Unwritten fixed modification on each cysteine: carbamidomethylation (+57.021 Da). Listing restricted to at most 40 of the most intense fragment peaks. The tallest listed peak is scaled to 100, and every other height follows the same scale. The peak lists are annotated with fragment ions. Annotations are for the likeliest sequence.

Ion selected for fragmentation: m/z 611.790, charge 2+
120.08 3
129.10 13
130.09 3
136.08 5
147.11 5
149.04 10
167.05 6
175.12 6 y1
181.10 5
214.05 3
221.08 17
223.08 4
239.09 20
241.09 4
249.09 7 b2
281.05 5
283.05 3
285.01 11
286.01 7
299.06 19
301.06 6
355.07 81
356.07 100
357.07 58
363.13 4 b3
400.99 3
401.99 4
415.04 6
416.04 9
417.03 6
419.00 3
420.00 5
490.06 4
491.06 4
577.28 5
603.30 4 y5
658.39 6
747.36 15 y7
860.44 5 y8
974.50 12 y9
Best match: TM[Oxidation]NLGSLGEER - probable
Formula: C48H83N15O20S; Theoretical neutral mass: 1221.5660 Da; Cleavages seen: 5 of 10; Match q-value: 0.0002; Order not fixed by the main ion series: T1-M2, G5-S6, L7-E10

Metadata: Digestion was done with trypsin. How were the spectra acquired? On LTQ Orbitrap Elite, using HCD.